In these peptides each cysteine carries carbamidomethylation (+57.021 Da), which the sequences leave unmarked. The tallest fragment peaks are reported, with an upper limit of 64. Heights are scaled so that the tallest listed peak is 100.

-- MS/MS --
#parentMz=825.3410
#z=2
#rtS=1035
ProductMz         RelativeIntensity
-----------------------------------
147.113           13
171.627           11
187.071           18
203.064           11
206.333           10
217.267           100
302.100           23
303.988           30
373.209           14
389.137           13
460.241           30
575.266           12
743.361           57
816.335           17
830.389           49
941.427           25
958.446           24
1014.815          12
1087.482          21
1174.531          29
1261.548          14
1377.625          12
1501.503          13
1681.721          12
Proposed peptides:
1. GEDSSSEQSPADSPEK - 99%
Modified residues: none; Calculated mass: 1648.6700 Da; Error: -1.6 ppm; Bonds covered: 12 of 15; Measured neutral mass: 1648.667 Da
Fragment annotation: {"147.113": "y1", "187.071": "b2", "302.100": "b3", "373.209": "y3", "389.137": "b4", "460.241": "y4", "575.266": "y5", "743.361": "y7", "816.335": "p-H2O 2+", "830.389": "y8", "941.427": "y9-NH3", "958.446": "y9", "1087.482": "y10", "1174.531": "y11", "1261.548": "y12"}

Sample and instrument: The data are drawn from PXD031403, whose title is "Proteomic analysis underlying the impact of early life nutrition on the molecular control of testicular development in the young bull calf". The analysed material came from Bos taurus. Testis tissue homogenized, digested with PreOmics iST kit; label-free DDA on Q Exactive HF-X with M-Class UPLC, C18 column, 85 min gradient. Protein cleavage by trypsin. For these spectra the fragmentation method was HCD.